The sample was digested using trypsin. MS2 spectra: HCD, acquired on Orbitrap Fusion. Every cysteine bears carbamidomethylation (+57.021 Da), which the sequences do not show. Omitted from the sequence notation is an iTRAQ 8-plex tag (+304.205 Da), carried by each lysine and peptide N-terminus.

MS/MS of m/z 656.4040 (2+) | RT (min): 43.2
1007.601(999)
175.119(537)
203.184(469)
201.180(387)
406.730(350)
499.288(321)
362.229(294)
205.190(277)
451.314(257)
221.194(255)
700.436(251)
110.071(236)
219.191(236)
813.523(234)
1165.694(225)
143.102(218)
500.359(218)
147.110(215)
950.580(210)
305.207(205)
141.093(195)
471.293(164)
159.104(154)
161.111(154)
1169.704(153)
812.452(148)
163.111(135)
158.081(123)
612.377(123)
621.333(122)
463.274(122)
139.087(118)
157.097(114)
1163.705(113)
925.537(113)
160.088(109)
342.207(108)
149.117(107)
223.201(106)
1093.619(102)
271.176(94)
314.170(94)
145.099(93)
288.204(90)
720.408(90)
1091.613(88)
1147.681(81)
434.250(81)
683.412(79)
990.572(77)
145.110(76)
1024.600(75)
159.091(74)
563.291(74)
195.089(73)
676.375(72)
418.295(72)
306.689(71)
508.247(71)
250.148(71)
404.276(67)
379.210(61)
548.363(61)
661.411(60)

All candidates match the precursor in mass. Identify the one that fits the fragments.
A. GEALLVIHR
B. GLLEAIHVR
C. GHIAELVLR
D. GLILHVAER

Answer C: GHIAELVLR.

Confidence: confident, 99%
Peak labels:
110.071 → immonium H
175.119 → y(1)
271.176 → y(2)-NH3
288.204 → y(2)
306.689 → y(5)-NH3++
314.170 → internal IAE
342.207 → b(4)++
362.229 → b(1)
406.730 → b(5)++
463.274 → b(6)++
471.293 → a(2)
499.288 → b(2)
500.359 → y(4)
612.377 → b(3)
683.412 → b(4)
700.436 → y(6)
812.452 → b(5)
813.523 → y(7)
925.537 → b(6)
950.580 → y(8)
1024.600 → b(7)